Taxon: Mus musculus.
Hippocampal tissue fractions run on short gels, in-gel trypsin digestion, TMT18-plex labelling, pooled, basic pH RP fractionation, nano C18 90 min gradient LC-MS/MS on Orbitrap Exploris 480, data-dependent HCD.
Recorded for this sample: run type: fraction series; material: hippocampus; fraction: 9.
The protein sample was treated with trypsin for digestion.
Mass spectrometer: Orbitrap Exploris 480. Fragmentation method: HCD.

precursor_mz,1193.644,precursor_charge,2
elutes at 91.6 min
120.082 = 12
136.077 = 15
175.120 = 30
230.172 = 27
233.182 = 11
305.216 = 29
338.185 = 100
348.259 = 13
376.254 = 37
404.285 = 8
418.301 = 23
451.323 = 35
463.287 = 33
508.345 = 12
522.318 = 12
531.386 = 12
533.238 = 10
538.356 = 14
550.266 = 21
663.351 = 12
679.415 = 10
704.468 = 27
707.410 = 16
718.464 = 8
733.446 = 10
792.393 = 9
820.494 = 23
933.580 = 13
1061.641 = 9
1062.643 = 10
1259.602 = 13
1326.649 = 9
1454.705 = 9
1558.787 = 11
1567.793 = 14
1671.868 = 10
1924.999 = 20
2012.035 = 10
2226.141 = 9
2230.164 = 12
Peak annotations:
ion	m/z
y1 +R	175.120
y2 +Y	338.185
y4 +PD	550.266
y5 +I	663.351
y6 +E	792.393
b1 +(tmtpro)-A	376.254
b2 +S	463.287
b4 +PF	707.410
b5 +L	820.494
b6 +L	933.580
b7 +Q	1061.641
y4-NH3	533.238
a1	348.259
a4	679.415
imm F	120.082
imm Y	136.077
whole tag	305.216
b7 13C	1062.643
Putative peptide: (tmtpro)-ASPFLLQYIQEEIPDYR
ID confidence: 0.99
Modifications: a TMTpro tag on the N-terminus
Share of listed intensity explained: 56%
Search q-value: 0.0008
From protein: Phosphoribosyl pyrophosphate synthase-associated protein 2 (Prpsap2, Q8R574)
Organism: Mus musculus
Neutral mass: 2385.273 Da
Stretches of unproven order: P3-F4, Y8-E11, P14-D15